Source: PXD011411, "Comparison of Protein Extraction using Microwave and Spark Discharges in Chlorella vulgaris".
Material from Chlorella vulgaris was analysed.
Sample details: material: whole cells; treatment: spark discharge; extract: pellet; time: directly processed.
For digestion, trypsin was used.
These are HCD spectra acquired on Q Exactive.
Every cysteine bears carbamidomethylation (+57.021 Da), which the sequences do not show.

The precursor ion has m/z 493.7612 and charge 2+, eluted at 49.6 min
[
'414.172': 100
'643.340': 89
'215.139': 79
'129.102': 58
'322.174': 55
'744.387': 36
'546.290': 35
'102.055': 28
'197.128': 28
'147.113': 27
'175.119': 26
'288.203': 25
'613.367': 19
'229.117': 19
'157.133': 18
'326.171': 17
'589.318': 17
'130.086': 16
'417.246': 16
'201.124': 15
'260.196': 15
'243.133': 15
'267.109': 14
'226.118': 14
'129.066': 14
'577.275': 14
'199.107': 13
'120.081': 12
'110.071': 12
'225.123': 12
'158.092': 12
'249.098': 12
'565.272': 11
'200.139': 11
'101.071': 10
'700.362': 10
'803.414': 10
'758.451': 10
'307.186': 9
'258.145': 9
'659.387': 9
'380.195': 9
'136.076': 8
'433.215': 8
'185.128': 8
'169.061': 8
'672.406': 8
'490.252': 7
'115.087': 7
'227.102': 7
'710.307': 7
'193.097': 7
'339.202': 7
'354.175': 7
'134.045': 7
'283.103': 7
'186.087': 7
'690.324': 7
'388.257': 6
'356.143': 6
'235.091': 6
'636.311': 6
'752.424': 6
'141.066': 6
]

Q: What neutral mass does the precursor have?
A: The neutral mass is 985.508 Da, from (m/z − 1.00728) × 2.

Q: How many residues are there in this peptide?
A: Residues: 8.

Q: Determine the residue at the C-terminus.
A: R, that is, arginine.

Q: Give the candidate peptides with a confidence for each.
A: {"EITPEELR": "almost certain, 99%"}

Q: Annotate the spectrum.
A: a1 (102.055) | y1-NH3 (158.092) | y1 (175.119) | a2 (215.139) | b2-H2O (225.123) | b2 (243.133) | y2 (288.203) | y5^2 (322.174) | b3-H2O (326.171) | int PEE (356.143) | y3 (417.246) | y4 (546.290) | y5 (643.340) | y6 (744.387)

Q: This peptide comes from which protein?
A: EF-hand domain-containing protein (D9Q98_001465, A0A9D4U051), residues 78 to 85.

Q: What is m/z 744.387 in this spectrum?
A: It is y6 at m/z 744.387: the last 6 residues (TPEELR), charge 1+.

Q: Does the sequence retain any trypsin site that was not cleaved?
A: No, none.

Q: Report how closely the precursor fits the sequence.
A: m/z calculated: 493.7613. Resulting error: -0.2 ppm.